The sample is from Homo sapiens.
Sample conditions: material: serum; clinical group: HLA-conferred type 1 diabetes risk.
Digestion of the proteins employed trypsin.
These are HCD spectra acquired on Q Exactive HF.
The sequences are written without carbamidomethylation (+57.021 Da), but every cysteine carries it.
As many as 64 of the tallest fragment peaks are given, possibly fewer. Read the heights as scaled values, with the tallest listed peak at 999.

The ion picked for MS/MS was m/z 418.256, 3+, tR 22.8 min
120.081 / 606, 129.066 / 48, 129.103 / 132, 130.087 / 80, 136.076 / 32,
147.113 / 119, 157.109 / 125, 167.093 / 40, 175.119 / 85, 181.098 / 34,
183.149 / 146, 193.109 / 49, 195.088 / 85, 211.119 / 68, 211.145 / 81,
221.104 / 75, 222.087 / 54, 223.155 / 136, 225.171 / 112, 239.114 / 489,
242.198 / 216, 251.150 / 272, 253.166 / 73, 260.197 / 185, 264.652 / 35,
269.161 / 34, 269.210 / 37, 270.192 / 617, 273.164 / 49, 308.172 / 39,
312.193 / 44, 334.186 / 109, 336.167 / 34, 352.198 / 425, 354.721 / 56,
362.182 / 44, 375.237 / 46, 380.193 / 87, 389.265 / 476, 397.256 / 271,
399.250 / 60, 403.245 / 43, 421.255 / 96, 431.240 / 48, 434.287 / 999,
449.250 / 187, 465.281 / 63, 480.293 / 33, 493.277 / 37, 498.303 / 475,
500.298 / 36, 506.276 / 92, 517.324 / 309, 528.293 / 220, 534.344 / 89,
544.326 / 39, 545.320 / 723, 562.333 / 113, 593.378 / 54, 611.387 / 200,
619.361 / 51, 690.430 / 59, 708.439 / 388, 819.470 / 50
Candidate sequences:
1. RLFQPLTHLK: 99%
Modified residues: none
Elemental formula: C59H97N17O13
Theoretical neutral mass: 1251.7452 Da
Share of listed intensity explained: 75%
Cleavages seen: 7 of 9
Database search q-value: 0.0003
From protein: Carboxypeptidase N subunit 2 (CPN2, P22792)
Protein's organism: Homo sapiens
Observed mass: 1251.746 Da
Ions assigned:
* 120.081 = imm(F)
* 129.103 = y1-H2O
* 130.087 = y1-NH3
* 147.113 = y1
* 183.149 = int PL-CO
* 211.119 = int TH-CO
* 211.145 = int PL
* 221.104 = int TH-H2O
* 223.155 = int HL-CO
* 239.114 = int TH
* 242.198 = a2
* 251.150 = int HL
* 253.166 = b2-NH3
* 260.197 = y2
* 264.652 = b4-NH3(2+)
* 270.192 = b2
* 273.164 = b4(2+)
* 312.193 = int PLT
* 334.186 = int LTH-H2O
* 352.198 = int LTH
* 354.721 = y6(2+)
* 389.265 = a3
* 397.256 = y3
* 399.250 = b3-H2O
* 449.250 = int PLTH
* 465.281 = int LTHL
* 480.293 = y4-H2O
* 498.303 = y4
* 517.324 = a4
* 528.293 = b4-NH3
* 545.320 = b4
* 562.333 = int PLTHL
* 593.378 = y5-H2O
* 611.387 = y5
* 690.430 = y6-H2O
* 708.439 = y6
* 819.470 = y7-NH3